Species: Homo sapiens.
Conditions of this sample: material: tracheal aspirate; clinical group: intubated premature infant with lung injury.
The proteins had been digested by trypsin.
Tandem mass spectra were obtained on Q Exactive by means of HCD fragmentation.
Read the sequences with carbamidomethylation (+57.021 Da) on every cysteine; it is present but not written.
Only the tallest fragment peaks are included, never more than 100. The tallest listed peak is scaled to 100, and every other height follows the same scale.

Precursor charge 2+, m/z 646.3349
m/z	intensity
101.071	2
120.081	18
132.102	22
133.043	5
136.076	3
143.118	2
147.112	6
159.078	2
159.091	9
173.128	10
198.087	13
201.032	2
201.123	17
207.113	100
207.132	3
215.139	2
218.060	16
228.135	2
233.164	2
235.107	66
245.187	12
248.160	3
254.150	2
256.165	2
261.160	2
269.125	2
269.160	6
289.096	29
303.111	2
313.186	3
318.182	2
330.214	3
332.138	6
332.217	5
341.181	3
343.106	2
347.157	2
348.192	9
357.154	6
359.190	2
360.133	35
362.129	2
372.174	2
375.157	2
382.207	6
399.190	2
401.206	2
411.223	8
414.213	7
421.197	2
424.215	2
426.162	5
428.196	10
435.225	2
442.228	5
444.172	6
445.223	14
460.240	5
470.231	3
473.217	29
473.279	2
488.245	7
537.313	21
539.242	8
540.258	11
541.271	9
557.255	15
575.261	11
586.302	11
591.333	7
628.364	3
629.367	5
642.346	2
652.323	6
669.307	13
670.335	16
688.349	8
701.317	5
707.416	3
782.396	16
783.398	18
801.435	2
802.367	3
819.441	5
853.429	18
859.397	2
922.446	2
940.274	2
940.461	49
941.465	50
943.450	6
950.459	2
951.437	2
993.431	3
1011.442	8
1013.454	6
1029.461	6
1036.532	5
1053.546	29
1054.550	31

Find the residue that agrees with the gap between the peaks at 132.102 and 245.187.
Gap: 113.085 | Match: leucine or isoleucine (L/I) | Residue mass: 113.084

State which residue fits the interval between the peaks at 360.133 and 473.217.
Peak-to-peak difference 113.084; matches leucine or isoleucine (L/I), residue mass 113.084.

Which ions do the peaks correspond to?
- y1, 132.102
- y2, 245.187
- y3, 332.217
- y6, 591.333
- y8, 819.441
- b2, 218.060
- b3, 289.096
- b4, 360.133
- b5, 473.217
- b6, 586.302
- b8, 802.367
- b9, 859.397
- y7-H2O, 688.349
- y8-H2O, 801.435
- b11-H2O, 1029.461
- a4, 332.138
- a5, 445.223
- internal AAI, 256.165
- internal CAA, 303.111
- internal TGTS, 347.157
- internal GTSL, 359.190
- imm(C(cam)), 133.043

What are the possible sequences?
GCAAILDTGTSLI - 99%

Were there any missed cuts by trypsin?
There are none.

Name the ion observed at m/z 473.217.
m/z 473.217 is b5: the first 5 residues (GCAAI), charge 1+.

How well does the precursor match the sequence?
The mass error is +4.9 ppm, as the calculated m/z is 646.3318.

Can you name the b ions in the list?
b2, b3, b4, b5, b6, b8 and b9.